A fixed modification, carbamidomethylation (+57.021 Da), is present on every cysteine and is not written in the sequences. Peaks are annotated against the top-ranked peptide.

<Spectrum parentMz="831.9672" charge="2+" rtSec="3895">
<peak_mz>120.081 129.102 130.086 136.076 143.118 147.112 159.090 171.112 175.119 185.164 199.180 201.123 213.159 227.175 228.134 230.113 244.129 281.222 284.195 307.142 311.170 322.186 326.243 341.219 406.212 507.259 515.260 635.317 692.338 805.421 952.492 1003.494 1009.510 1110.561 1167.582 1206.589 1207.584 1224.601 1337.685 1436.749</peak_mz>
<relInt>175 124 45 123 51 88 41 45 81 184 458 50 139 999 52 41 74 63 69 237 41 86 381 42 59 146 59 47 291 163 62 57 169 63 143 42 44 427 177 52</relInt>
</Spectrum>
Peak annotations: y1 = 147.11, y2 = 307.14, y3 = 406.21, y4 = 507.26, y5 = 635.32, y6 = 692.34, y7 = 805.42, y8 = 952.49, y9 = 1009.51, y10 = 1110.56, y11 = 1167.58, y12 = 1224.60, y13 = 1337.69, y14 = 1436.75, b2 = 227.18, b3 = 326.24, y1-18 = 129.10, y1-17 = 130.09, y12-18 = 1206.59, y12-17 = 1207.58, a2 = 199.18, LG-28 internal = 143.12, LG internal = 171.11, LV-28 internal = 185.16, TV internal = 201.12, LV internal = 213.16, LGG internal = 228.13, QT internal = 230.11, imm. F = 120.08
Peptide call: LLVLGGTGFLGQTVCK
Match probability: 0.99
PTMs: only the fixed ones
Formula: C75H127N19O21S
Monoisotopic mass: 1661.9175 Da
Precursor error: +1.4 ppm
Bonds covered: 14 of 15
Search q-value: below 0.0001
Protein match: NAD-dependent epimerase/dehydratase domain-containing protein (PTTT1_LOCUS55509, A0A8J9XAW4)
Location: 57-72
Precursor neutral mass: 1661.920 Da
Stretches of unproven order: none

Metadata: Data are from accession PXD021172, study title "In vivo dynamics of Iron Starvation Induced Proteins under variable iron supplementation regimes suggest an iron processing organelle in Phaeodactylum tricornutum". The biological source of the sample is Phaeodactylum tricornutum. Conditions of this sample: material: cells. Proteolysis: trypsin. The data come from Q Exactive Plus.